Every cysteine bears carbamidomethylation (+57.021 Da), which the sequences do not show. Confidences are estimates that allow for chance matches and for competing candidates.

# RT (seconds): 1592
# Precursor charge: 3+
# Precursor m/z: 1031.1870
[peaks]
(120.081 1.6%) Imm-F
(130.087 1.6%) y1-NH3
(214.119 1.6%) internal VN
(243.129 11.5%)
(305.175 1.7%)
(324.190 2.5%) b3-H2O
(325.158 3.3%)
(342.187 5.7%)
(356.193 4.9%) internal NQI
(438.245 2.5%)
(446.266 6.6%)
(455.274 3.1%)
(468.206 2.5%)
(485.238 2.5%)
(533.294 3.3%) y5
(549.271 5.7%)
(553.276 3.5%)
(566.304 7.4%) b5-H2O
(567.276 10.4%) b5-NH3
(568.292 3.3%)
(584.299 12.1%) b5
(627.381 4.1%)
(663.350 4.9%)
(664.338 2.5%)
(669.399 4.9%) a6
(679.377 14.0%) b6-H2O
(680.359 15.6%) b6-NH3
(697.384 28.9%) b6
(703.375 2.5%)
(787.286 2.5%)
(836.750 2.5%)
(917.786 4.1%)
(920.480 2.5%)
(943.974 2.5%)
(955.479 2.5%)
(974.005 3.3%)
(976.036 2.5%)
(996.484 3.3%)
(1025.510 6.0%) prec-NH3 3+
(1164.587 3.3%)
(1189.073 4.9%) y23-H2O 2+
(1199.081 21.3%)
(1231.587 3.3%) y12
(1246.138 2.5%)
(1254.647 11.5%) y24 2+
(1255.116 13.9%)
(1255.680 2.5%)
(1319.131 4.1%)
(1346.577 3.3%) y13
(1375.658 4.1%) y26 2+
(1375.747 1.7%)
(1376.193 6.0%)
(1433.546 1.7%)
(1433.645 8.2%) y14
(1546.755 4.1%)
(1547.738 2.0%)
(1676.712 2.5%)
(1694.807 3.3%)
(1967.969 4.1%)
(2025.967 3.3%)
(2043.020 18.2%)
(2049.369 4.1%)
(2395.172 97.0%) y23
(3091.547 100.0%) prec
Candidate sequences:
* ELVNQIPVGVTFTFLSDSCHSGGLIDSAK (confidence 90%)
Modified residues: only the fixed ones | Calculated mass: 3090.5332 Da | Error: +1.9 ppm | Neutral mass: 3090.539 Da

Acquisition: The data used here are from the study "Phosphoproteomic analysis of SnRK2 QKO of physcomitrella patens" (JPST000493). The protease used was trypsin. Instrument = TripleTOF 5600.